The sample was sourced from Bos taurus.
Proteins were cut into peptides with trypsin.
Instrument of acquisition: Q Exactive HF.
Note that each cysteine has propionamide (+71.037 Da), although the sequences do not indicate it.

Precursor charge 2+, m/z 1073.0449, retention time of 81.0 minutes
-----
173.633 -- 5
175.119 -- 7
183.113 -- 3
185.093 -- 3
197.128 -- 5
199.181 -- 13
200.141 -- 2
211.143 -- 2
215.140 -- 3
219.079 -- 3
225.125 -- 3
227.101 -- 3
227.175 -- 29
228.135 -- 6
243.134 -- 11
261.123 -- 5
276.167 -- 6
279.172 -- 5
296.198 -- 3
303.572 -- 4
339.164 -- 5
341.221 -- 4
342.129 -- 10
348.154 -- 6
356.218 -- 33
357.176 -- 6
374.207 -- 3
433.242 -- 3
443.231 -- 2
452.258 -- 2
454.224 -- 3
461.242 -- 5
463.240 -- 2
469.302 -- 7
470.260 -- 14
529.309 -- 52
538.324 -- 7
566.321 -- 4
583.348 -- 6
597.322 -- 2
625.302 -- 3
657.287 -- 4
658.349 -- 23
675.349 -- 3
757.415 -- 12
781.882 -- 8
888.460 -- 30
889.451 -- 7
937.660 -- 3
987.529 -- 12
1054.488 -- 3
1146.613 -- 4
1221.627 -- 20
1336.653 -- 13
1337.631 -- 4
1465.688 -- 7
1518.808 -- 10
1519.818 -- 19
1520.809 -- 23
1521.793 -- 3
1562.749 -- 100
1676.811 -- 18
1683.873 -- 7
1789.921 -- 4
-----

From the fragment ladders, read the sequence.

Charge 2+ and m/z 1073.0449 put the neutral mass of the precursor at 2144.075 Da.

Start at 19.018 (water plus a proton) and follow the y series from the C-terminus:
y1 175.119: +156.101 = R
y2 276.167: +101.048 = T
y? 529.309: +253.142 = possibly P + R
y? 658.349: +129.040 = E
y? 757.415: +99.066 = V
y? 888.460: +131.045 = M
y? 987.529: +99.069 = V
y? 1221.627: +234.098 = possibly A + Y, or F + S, or H + P
y? 1336.653: +115.026 = D
y? 1465.688: +129.035 = E
y? 1562.749: +97.061 = P
Gap between the last y ion and the whole peptide (MH+): 582.33 = residues left unassigned

The b-ion series, read from the N-terminus, with a start of 1.007 (one proton):
b2 227.175: +226.168 = tentatively L/I + L/I
b3 356.218: +129.043 = E
b4 469.302: +113.084 = L/I
b5 583.348: +114.046 = N

These steps get as far as <226.168>ELNPED<234.098>VMVE<253.142>TR, leaving the gaps open. L stands for leucine or isoleucine, which have the same mass.

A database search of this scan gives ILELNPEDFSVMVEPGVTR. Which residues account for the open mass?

226.168 = IL (calculated 226.168)
234.098 = FS (calculated 234.100)
253.142 = PGV (calculated 253.143)
The peptide's calculated mass is 2144.082 Da.

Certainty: 99%
Ion assignments:
- y_14, 1562.749
- y_5, 529.309
- b_3, 356.218
- y_8, 888.460
- b_2, 227.175
- y_6, 658.349
- y_11, 1221.627
- LELN internal, 470.260
- a_2, 199.181
- y_12, 1336.653
- y_9, 987.529
- y_7, 757.415
- LE internal, 243.134
- PED internal, 342.129
- y_14^2+, 781.882
- y_13, 1465.688
- b_4, 469.302
- y_1, 175.119
- b_5, 583.348
- y_2, 276.167
- ELN internal, 357.176
- LN internal, 228.135
- ELN-H2O internal, 339.164
- b_5-NH3, 566.321
- PE internal, 227.101
- LE-CO internal, 215.140
- LE-H2O internal, 225.125
- LN-CO internal, 200.141